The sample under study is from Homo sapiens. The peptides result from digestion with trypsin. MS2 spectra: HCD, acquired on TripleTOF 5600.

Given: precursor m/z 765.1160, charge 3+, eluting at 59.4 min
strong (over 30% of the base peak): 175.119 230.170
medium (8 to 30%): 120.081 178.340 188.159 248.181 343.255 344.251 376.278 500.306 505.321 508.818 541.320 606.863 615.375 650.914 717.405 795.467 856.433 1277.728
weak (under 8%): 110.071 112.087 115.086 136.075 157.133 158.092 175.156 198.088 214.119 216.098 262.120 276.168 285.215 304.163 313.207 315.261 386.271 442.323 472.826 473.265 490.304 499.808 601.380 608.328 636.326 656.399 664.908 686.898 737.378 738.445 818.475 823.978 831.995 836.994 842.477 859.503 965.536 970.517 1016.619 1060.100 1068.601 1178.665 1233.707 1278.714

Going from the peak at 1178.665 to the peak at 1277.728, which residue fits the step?
That is a gap of 99.063, so it matches valine (V) (residue mass 99.068).

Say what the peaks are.
- immonium R-NH3, 112.087
- immonium F, 120.081
- y1-NH3, 158.092
- y1, 175.119
- whole tag, 230.170
- y2, 276.168
- b1, 386.271
- y4, 490.304
- b5-H2O 2+, 499.808
- b5-NH3 2+, 500.306
- b5 2+, 508.818
- b7-NH3 2+, 606.863
- b7 2+, 615.375
- b8-NH3 2+, 656.399
- b8 2+, 664.908
- b9 2+, 738.445
- b10 2+, 795.467
- y7, 818.475
- b11-H2O 2+, 836.994
- y8, 965.536
- b5, 1016.619
- y10, 1178.665
- y11, 1277.728

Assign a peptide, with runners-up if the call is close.
1. (tmt)-RK(tmt)GTDVNVFNTILTTR (confidence 99%)